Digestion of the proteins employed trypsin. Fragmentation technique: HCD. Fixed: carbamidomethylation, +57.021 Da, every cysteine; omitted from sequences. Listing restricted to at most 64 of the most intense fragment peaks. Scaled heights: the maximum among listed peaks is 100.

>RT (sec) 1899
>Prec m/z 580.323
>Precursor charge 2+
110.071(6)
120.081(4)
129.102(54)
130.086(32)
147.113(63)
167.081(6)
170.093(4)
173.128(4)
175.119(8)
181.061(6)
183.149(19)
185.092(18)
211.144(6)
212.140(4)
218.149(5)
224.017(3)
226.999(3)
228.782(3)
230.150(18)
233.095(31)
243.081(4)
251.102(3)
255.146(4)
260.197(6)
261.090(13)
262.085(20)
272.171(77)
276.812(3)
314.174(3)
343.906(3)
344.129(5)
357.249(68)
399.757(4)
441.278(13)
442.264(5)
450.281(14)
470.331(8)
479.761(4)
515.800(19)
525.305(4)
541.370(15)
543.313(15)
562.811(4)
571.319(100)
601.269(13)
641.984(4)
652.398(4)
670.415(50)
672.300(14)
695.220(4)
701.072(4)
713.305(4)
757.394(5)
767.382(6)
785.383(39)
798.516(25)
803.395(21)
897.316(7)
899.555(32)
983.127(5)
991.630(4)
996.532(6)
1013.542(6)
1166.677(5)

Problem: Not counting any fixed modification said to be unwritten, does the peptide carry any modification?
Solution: No.

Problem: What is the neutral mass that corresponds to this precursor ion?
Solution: Multiplying (m/z − 1.00728) by 2 gives a neutral mass of 1158.631 Da.

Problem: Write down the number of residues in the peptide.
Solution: 10 residues.

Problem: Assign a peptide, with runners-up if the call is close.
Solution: EMTKEALPIK
Estimated confidence: 0.99
Lower-ranked matches: none close

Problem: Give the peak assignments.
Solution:
129.10 → y1-H2O
130.09 → y1-NH3
147.11 → y1
183.15 → int LP-CO
211.14 → int LP
212.14 → int TK-H2O
230.15 → int TK
233.10 → a2
243.08 → b2-H2O
260.20 → y2
261.09 → b2
344.13 → b3-H2O
357.25 → y3
399.76 → y7(2+)
441.28 → y8-H2O(2+)
442.26 → int KEAL
450.28 → y8(2+)
470.33 → y4
515.80 → y9(2+)
541.37 → y5
571.32 → prec-H2O(2+)
601.27 → b5-H2O
652.40 → y6-H2O
670.42 → y6
672.30 → b6-H2O
785.38 → b7-H2O
803.40 → b7
899.56 → y8
1013.54 → b9